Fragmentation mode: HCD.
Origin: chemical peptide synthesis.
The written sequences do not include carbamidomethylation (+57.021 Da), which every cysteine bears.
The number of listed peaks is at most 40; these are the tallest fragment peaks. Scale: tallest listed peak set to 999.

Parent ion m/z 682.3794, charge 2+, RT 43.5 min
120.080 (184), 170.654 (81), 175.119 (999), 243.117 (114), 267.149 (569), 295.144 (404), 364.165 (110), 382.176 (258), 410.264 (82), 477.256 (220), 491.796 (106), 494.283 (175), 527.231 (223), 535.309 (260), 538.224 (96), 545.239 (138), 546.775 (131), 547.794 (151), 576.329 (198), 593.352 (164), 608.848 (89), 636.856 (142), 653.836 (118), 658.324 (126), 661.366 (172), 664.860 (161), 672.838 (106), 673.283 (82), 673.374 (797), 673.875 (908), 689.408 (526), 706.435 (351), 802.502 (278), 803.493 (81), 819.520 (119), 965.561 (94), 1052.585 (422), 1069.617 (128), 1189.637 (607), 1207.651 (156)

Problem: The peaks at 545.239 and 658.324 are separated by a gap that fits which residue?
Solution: The gap is 113.085, which matches leucine or isoleucine (L/I), residue mass 113.084.

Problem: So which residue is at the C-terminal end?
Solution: Arginine, symbol R.

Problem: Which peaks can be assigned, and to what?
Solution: 175.119 y1, 494.283 y3, 593.352 y4, 706.435 y5, 819.520 y6, 410.264 y6²⁺, 491.796 y7²⁺, 1069.617 y8, 535.309 y8²⁺, 608.848 y9²⁺, 295.144 b2, 382.176 b3, 545.239 b4, 658.324 b5, 1189.637 b9, 477.256 y3-NH3, 576.329 y4-NH3, 689.408 y5-NH3, 965.561 y7-NH3, 1052.585 y8-NH3, 364.165 b3-H2O, 527.231 b4-H2O, 267.149 a2, 673.374 parent-H2O²⁺, 120.080 Imm-F, 673.875 parent-H2O²⁺ iso1

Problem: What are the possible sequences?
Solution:
  FFSYILVYRR (99%)

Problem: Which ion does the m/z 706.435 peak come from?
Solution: Ion: y5. m/z: 706.435. Corresponds to the last 5 residues (LVYRR), charge 1+.

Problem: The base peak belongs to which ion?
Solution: The ion y1 gives the peak at m/z 175.119; it corresponds to the last residue (R), charge 1+.

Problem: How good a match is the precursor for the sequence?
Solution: From the calculated m/z, 682.3797, an error of -0.4 ppm follows.